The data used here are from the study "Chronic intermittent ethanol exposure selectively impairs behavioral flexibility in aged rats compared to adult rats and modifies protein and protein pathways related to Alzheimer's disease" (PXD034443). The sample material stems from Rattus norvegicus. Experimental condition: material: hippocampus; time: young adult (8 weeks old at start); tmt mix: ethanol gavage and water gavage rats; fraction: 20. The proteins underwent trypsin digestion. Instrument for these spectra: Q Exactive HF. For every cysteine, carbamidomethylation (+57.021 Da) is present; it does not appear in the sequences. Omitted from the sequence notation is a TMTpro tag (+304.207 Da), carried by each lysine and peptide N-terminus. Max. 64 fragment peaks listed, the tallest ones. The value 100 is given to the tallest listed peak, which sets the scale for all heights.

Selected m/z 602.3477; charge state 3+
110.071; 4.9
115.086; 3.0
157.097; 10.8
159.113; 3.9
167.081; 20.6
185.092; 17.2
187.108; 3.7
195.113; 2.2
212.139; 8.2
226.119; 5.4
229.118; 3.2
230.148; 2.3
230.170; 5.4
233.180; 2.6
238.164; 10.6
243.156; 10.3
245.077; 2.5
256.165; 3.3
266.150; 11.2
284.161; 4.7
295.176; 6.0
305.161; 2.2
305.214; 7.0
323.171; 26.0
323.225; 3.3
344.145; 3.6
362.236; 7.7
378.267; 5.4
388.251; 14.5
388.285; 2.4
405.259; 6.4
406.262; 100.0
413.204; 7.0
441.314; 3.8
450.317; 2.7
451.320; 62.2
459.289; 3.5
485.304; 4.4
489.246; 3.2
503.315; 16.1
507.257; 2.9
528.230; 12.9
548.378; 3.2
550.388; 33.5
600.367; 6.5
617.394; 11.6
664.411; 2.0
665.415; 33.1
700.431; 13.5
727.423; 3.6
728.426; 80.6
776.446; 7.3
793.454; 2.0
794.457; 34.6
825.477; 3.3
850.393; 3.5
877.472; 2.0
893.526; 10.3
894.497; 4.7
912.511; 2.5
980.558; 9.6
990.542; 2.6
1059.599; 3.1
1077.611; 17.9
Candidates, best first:
#1 TPPQPSVEDVK (prob. 0.99)
Modifications: only the fixed ones
Monoisotopic mass: 1804.0228 Da
Precursor error: -0.8 ppm
Matched intensity: 81%
Bonds covered: 10 of 10
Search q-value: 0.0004
Protein match: Dmx-like 2 (Dmxl2, F1M3W5)
Taxon: Rattus norvegicus
Observed mass: 1804.021 Da
Peak assignments:
  406.262 b1
  728.426 b4
  451.320 y1
  794.457 y4
  550.388 y2
  665.415 y3
  323.171 internal-PPQ
  167.081 internal-PS-H2O
  1077.611 y7
  185.092 internal-PS
  503.315 b2
  700.431 a4
  528.230 internal-PSVED
  266.150 internal-PSV-H2O
  157.097 internal-PS-CO
  893.526 y5
  980.558 y6
  776.446 y4-H2O
  305.214 cleaved tag
  413.204 internal-PSVE
  600.367 b3
  378.267 a1
  226.119 internal-PQ
  284.161 internal-PSV
  894.497 b6-H2O
  485.304 b2-H2O
  159.113 internal-SV-CO
  187.108 internal-SV
  344.145 internal-VED
  825.477 b5
  229.118 internal-VE
  1059.599 y7-H2O
  507.257 internal-PPQPS
  245.077 internal-ED
  912.511 b6
  195.113 internal-PP